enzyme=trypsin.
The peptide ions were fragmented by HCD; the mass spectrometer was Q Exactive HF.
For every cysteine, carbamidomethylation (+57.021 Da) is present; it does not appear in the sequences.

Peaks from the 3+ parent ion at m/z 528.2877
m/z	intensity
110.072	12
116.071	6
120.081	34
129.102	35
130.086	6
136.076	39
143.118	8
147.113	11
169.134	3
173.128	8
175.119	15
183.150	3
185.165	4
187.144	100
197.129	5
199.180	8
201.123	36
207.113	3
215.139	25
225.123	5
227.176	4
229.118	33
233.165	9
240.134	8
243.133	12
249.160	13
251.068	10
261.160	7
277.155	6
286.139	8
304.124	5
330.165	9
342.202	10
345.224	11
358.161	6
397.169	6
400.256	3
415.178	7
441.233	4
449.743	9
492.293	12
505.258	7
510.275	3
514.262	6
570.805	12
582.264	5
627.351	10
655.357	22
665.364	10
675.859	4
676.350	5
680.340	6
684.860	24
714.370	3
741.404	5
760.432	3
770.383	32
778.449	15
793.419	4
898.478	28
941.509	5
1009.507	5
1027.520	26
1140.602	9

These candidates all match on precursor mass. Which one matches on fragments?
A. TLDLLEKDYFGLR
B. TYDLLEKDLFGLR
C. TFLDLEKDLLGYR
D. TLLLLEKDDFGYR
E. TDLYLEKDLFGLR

Choice A (TLDLLEKDYFGLR). Matched b and y ion counts: 16 for A, 4 for B, 2 for C, 4 for D and 6 for E.

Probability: 99%
Peak labels: y1 +R 175.119, y3 +GL 345.224, y4 +F 492.293, y5 +Y 655.357, y6 +D 770.383, y7 +K 898.478, y7++ 449.743, y8 +E 1027.520, y8++ 514.262, y9 +L 1140.602, y9++ 570.805, y10++ +L 627.351, y11++ +D 684.860, y12++ +L 741.404, b2 +TL 215.139, b3 +D 330.165, y7-NH3++ 441.233, y8-H2O 1009.507, y8-H2O++ 505.258, y11-H2O++ 675.859, y11-NH3++ 676.350, b2-H2O 197.129, a2 187.144, LL-CO internal 199.180, LD-CO internal 201.123, LE-H2O internal 225.123, LL internal 227.176, LD internal 229.118, LE internal 243.133, LDL internal 342.202, Imm-F 120.081, Imm-Y 136.076